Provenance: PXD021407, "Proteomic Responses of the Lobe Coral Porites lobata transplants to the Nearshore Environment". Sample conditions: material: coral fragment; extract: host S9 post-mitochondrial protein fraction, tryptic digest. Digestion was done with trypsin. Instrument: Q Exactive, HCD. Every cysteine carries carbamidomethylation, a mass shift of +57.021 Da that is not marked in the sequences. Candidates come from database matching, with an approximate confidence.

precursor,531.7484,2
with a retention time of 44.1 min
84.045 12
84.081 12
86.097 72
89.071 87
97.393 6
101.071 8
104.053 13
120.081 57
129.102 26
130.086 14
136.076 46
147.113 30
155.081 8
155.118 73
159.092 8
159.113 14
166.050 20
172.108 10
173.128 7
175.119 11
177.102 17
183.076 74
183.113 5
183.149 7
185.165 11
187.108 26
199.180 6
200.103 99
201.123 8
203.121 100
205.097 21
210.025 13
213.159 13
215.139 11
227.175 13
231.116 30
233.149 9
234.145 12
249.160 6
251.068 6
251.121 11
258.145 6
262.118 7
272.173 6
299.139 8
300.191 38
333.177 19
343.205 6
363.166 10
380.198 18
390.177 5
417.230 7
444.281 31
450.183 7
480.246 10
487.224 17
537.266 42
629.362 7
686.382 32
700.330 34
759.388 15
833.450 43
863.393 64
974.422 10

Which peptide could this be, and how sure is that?
AQYYGFGEK, probability 99%

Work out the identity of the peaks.
84.045 immonium E-H2O, 84.081 immonium K-NH3, 101.071 immonium Q, 120.081 immonium F, 129.102 y1-H2O, 130.086 y1-NH3, 136.076 immonium Y, 147.113 y1, 172.108 a2, 183.076 b2-NH3, 200.103 b2, 258.145 y2-H2O, 262.118 GFG internal, 333.177 y3, 363.166 b3, 480.246 y4, 487.224 y8-H2O 2+, 537.266 y5, 700.330 y6, 863.393 y7, 974.422 y8-NH3